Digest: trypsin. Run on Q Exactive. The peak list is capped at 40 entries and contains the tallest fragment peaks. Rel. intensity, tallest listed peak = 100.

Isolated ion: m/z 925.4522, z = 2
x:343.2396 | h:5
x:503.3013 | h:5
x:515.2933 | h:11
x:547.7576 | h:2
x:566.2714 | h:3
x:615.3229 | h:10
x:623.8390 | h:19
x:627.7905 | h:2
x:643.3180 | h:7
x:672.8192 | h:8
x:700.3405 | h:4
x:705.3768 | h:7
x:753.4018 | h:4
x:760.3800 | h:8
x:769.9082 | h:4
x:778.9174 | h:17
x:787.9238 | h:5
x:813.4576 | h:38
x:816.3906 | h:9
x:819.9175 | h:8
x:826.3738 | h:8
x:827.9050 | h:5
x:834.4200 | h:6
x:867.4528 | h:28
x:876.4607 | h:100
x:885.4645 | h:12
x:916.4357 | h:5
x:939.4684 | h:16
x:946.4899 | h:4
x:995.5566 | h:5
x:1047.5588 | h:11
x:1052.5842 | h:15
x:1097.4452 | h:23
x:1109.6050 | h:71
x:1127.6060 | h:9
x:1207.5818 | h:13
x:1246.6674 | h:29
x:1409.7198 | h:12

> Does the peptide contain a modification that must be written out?
Yes, it bears phosphorylation on S8.

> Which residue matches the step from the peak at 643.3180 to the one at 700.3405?
The observed gap, 57.0225, agrees with the residue mass of glycine (G), 57.0215.

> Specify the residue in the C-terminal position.
Arginine, i.e. R.

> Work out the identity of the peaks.
  813.4576 y7
  1207.5818 y11
  672.8192 y12++
  643.3180 b5
  700.3405 b6
  995.5566 y9-H3PO4
  1052.5842 y10-H3PO4
  1109.6050 y11-H3PO4
  1246.6674 y12-H3PO4
  623.8390 y12-H3PO4++
  1409.7198 y13-H3PO4
  819.9175 y15-H3PO4++
  939.4684 b9-H3PO4
  615.3229 a5
  876.4607 parent-H3PO4++

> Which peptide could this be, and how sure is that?
1) LTQYHGGS[Phospho]LPNVSQLR (0.99)

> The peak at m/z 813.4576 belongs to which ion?
The peak at m/z 813.4576 is y7: the last 7 residues (PNVSQLR), charge 1+.

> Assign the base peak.
That peak, m/z 876.4607, is parent-H3PO4++: the whole peptide after loss of phosphoric acid.